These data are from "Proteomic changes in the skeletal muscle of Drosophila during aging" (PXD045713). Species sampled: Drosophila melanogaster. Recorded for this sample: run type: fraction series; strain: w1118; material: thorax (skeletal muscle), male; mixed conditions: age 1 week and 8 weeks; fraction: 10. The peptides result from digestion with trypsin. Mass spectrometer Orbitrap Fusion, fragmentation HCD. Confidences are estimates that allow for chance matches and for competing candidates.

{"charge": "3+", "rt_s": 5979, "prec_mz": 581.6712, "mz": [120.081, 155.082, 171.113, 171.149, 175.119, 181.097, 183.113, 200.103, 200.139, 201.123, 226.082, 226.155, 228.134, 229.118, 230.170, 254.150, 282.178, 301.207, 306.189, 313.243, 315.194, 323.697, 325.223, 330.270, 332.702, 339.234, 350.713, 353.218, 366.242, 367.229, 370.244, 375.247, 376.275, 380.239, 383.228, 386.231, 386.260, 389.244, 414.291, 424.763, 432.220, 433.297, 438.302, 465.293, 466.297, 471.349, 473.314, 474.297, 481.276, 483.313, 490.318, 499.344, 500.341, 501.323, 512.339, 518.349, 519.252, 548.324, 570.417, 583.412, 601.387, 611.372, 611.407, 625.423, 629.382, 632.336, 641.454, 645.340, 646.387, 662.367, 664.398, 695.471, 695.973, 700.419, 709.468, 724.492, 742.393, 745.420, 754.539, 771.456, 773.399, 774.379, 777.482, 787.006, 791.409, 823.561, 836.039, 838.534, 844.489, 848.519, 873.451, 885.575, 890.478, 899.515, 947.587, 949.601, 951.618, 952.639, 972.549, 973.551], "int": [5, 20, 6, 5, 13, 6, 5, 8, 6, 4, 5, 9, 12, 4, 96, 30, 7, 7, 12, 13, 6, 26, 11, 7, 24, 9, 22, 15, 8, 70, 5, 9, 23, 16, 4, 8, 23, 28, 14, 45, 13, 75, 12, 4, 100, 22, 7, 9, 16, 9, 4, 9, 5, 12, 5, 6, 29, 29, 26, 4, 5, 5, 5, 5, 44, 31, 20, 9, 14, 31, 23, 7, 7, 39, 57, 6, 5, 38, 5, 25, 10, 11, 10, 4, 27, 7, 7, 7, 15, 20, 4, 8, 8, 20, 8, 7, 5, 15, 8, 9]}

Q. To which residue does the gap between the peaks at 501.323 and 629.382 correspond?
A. The separation is 128.059, consistent with glutamine (Q) at residue mass 128.059.

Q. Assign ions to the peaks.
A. y1 (175.119), y4 (432.220), y5 (519.252), y6 (632.336), y7 (745.420), y8 (844.489), y9 (972.549), b1 (301.207), b2 (414.291), b3 (501.323), b4 (629.382), b5 (700.419), b6 (771.456), b7 (899.515), b3-H2O (483.313), b4-H2O (611.372), a4 (601.387), intact tag (230.170), y9 isotope (973.551)

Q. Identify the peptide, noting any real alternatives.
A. (tmt)-AISQAAQVLLSGAER
Reliability: 99%

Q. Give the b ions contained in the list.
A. b1, b2, b3, b4, b5, b6 and b7.